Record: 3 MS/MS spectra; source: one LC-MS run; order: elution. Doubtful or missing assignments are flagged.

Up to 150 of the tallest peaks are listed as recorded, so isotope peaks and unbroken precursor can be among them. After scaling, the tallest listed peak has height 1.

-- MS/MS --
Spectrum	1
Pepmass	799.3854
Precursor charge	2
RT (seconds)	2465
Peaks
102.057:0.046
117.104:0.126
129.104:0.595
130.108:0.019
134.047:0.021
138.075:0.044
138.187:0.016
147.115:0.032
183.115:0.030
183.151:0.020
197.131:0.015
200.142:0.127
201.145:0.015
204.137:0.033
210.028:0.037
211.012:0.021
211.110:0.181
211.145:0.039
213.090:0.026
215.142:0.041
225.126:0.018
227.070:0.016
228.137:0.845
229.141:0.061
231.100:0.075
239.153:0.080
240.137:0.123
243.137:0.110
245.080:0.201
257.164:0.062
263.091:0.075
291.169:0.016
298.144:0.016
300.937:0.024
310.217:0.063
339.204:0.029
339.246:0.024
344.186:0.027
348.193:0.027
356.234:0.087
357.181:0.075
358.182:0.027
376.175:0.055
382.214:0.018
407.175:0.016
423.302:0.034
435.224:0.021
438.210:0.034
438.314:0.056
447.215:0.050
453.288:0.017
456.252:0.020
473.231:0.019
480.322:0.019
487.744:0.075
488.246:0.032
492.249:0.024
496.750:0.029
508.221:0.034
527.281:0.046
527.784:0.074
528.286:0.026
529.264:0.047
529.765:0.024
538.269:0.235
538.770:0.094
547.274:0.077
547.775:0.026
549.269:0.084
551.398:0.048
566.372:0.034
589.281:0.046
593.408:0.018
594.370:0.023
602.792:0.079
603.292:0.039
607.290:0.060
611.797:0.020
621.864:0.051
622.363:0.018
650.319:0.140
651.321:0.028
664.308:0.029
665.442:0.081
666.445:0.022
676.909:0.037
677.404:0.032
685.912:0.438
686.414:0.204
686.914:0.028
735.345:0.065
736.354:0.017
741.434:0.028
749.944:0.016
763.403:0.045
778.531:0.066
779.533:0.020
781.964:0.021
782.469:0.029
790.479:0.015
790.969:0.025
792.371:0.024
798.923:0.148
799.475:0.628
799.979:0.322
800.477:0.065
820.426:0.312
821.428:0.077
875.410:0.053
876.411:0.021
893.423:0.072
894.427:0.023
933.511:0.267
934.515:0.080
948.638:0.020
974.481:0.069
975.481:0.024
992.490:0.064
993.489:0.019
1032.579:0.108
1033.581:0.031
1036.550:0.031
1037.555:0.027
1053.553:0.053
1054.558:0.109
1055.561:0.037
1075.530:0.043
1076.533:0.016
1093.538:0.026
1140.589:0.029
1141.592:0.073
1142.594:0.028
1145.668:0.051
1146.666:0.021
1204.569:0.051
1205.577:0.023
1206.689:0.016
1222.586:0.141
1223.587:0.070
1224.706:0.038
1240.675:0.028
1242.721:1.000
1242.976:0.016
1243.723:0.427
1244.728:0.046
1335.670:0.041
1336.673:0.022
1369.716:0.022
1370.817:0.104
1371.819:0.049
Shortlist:
- [Delta:H(2)C(2)]-EGGHTVGAGTVTEIED 40%
Interpreted peaks: 134.05: y1 +D; 263.09: y2 +E; 376.18: y3 +I; 213.09: b2 +[Delta:H(2)C(2)]-EG; 407.18: b4 +GH; 508.22: b5 +T; 607.29: b6 +V; 664.31: b7 +G; 735.35: b8 +A; 792.37: b9 +G; 893.42: b10 +T; 447.22: b10++; 992.49: b11 +V; 496.75: b11++; 1093.54: b12 +T; 547.27: b12++; 1222.59: b13 +E; 611.80: b13++; 1335.67: b14 +I; 245.08: y2-H2O; 589.28: b6-H2O; 875.41: b10-H2O; 438.21: b10-H2O++; 974.48: b11-H2O; 487.74: b11-H2O++; 1075.53: b12-H2O; 538.27: b12-H2O++; 1204.57: b13-H2O; 602.79: b13-H2O++; 228.14: VGA internal; 344.19: TEI internal; 473.23: TEIE internal; 102.06: Imm-E; 229.14: VGA internal 13C; 488.25: b11-H2O++ 13C; 538.77: b12-H2O++ 13C; 547.78: b12++ 13C; 603.29: b13-H2O++ 13C; 736.35: b8 13C; 876.41: b10-H2O 13C; 894.43: b10 13C; 975.48: b11-H2O 13C; 993.49: b11 13C; 1076.53: b12-H2O 13C; 1205.58: b13-H2O 13C; 1223.59: b13 13C; 1336.67: b14 13C

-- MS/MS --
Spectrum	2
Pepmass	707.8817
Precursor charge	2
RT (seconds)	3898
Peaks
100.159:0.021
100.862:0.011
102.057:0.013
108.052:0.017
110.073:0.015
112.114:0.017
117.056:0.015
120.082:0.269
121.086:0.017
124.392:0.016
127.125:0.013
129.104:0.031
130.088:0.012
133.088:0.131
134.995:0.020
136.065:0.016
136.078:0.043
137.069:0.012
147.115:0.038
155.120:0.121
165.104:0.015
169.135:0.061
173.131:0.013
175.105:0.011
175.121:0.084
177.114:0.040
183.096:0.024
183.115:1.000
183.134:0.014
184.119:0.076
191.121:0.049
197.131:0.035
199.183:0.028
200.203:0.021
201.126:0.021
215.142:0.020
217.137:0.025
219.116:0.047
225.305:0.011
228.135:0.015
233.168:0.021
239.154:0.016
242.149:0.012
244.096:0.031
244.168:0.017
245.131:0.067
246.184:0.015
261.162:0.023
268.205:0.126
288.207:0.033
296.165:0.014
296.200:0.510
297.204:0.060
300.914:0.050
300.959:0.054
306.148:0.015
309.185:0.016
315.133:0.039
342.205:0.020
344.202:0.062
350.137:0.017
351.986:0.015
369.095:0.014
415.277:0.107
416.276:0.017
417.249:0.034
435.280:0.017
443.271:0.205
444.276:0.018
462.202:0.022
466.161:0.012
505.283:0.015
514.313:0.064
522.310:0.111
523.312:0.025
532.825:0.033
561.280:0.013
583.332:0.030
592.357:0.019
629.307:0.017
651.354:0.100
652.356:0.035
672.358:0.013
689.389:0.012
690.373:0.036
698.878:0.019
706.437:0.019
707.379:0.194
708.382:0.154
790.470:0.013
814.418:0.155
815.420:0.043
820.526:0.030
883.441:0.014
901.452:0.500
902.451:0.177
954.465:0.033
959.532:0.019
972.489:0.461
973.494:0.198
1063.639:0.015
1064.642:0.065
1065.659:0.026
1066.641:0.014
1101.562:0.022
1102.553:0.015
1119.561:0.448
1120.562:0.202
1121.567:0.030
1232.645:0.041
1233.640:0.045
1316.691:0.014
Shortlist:
- [Delta:H(2)C(2)]-VGIFASYESFLR 90%
Interpreted peaks: 175.12: y1 +R; 288.21: y2 +L; 435.28: y3 +F; 522.31: y4 +S; 651.35: y5 +E; 814.42: y6 +Y; 901.45: y7 +S; 972.49: y8 +A; 1119.56: y9 +F; 1232.65: y10 +I; 183.12: b2 +[Delta:H(2)C(2)]-VG; 296.20: b3 +I; 443.27: b4 +F; 514.31: b5 +A; 505.28: y4-NH3; 883.44: y7-H2O; 165.10: b2-H2O; 583.33: b6-H2O; 155.12: a2; 268.21: a3; 415.28: a4; 698.88: p-H2O++; 191.12: FA-CO internal; 219.12: FA internal; 233.17: IF-CO internal; 261.16: IF internal; 306.15: FAS internal; 102.06: Imm-E; 120.08: Imm-F; 136.08: Imm-Y; 121.09: Imm-F 13C; 184.12: b2 13C; 297.20: b3 13C; 444.28: b4 13C; 523.31: y4 13C; 652.36: y5 13C; 815.42: y6 13C; 902.45: y7 13C; 973.49: y8 13C; 1120.56: y9 13C; 1121.57: y9 13C2; 1233.64: y10 13C

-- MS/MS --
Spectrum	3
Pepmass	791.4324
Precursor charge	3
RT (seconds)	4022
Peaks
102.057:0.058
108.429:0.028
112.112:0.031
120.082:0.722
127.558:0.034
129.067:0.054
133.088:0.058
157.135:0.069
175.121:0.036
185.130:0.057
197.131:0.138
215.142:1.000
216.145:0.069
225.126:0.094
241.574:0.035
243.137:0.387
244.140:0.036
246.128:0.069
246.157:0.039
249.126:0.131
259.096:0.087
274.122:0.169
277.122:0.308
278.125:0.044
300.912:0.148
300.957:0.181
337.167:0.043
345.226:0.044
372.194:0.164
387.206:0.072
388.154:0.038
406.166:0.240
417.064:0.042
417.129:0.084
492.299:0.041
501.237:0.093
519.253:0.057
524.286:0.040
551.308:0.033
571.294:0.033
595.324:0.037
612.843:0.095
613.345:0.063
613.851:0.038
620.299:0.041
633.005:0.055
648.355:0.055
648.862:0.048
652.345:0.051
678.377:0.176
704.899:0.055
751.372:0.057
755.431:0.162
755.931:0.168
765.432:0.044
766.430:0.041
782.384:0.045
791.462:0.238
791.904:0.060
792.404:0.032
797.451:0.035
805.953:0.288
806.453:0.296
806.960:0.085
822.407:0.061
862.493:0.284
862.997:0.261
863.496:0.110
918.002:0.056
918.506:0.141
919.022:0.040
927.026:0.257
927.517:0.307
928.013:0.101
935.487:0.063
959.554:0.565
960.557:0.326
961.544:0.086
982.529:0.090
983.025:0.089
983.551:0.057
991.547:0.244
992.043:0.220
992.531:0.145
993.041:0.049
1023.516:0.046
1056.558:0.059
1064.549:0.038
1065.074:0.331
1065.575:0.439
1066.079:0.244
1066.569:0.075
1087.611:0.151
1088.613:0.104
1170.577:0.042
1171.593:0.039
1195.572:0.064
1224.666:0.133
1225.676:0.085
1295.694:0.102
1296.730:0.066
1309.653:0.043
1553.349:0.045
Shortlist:
- EIFEELTTLAHQPAIWFVAR selected as M+1 99%
Molecular formula: C112H167N27O30
Species: Leuconostoc gelidum
Interpreted peaks: 175.12: y1 +R; 246.16: y2 +A; 345.23: y3 +V; 492.30: y4 +F; 678.38: y5 +W; 862.49: y7 +AI; 959.55: y8 +P; 1087.61: y9 +Q; 1224.67: y10 +H; 612.84: y10++; 1295.69: y11 +A; 648.36: y11++; 704.90: y12++ +L; 755.43: y13++ +T; 805.95: y14++ +T; 927.03: y16++ +EL; 991.55: y17++ +E; 1065.07: y18++ +F; 243.14: b2 +EI; 519.25: b4 +FE; 797.45: y14-NH3++; 918.00: y16-H2O++; 918.51: y16-NH3++; 982.53: y17-H2O++; 1056.56: y18-NH3++; 225.13: b2-H2O; 372.19: b3-H2O; 501.24: b4-H2O; 782.38: b14-NH3++; 102.06: a1; 215.14: a2; 157.14: LA-CO internal; 185.13: LA internal; 249.13: FE-CO internal; 259.10: EE internal; 277.12: FE internal; 337.17: AHQ internal; 388.15: FEE-H2O internal; 406.17: FEE internal; 120.08: Imm-F; 216.15: a2 13C; 244.14: b2 13C; 278.13: FE internal 13C; 613.35: y10++ 13C; 613.85: y10++ 13C2; 648.86: y11++ 13C; 755.93: y13++ 13C; 806.45: y14++ 13C; 806.96: y14++ 13C2; 863.50: y7 13C; 960.56: y8 13C; 983.03: y17-H2O++ 13C; 992.04: y17++ 13C; 1065.58: y18++ 13C; 1066.08: y18++ 13C2; 1088.61: y9 13C; 1225.68: y10 13C

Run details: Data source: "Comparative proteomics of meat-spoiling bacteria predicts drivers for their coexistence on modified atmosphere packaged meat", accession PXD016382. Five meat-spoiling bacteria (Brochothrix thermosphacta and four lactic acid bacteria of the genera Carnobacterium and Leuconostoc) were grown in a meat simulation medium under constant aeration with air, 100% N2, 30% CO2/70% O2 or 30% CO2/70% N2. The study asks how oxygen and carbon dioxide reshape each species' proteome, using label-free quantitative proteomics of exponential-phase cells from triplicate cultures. Conditions of this sample: material: bacterial cells; medium: meat simulation medium; time: exponential growth phase. The digestion used trypsin. Mass spectrometer Q Exactive HF-X, fragmentation HCD.